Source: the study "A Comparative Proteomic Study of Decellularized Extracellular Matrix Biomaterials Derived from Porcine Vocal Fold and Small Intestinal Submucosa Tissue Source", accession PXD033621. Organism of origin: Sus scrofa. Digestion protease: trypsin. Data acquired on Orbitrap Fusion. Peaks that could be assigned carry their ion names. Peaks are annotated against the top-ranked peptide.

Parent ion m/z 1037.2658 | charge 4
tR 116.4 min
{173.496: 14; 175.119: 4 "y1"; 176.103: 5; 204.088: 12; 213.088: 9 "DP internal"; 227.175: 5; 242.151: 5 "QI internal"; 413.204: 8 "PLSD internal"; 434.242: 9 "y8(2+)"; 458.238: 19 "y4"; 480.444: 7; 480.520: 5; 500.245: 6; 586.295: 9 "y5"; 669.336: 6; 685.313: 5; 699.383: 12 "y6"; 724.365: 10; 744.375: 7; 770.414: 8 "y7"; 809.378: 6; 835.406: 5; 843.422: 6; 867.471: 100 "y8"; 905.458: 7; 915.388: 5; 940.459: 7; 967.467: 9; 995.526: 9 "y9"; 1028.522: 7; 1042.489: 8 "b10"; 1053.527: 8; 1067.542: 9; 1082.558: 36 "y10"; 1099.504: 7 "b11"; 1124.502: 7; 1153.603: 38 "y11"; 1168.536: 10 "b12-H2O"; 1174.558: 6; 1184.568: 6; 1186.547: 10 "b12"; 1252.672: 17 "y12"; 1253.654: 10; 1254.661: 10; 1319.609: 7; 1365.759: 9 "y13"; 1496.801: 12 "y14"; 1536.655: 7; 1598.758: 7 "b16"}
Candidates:
1. YSLSYTAGAQGSPLSDPDVQITGNNIMLVASQPALQGPER (prob. 90%)
PTMs: none | Chemical formula: C179H285N49O62S | Matched intensity: 63% | Cleavages seen: 16 of 39 | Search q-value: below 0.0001 | Measured neutral mass: 4145.034 Da